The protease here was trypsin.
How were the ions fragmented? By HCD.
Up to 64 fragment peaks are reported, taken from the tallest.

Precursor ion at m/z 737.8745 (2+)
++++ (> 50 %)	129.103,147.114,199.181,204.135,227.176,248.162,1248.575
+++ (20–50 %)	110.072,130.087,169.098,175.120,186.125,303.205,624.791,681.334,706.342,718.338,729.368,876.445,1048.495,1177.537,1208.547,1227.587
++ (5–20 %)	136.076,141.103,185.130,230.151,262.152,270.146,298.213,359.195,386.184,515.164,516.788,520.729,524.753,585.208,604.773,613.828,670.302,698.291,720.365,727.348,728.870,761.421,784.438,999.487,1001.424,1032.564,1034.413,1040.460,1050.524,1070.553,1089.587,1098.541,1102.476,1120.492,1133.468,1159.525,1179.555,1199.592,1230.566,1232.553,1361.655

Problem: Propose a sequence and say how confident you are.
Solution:
  ILAEGDDREVETK (confident)

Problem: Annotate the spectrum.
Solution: y1 147.114, y2 248.162, y6 761.421, y7 876.445, y9 1048.495, y9++ 524.753, y10 1177.537, y11 1248.575, y11++ 624.791, y12 1361.655, y12++ 681.334, b2 227.176, b3 298.213, b9 999.487, b10 1098.541, b11 1227.587, y1-H2O 129.103, y1-NH3 130.087, y2-H2O 230.151, y3-H2O 359.195, y10-H2O 1159.525, y11-H2O 1230.566, a2 199.181, a10 1070.553, a11 1199.592, precursor-H2O++ 728.870, precursor-NH3++ 729.368, internal LA 185.130

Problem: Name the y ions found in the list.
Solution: y1, y2, y6, y7, y9, y10, y11 and y12.

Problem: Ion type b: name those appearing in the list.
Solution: b2, b3, b9, b10 and b11.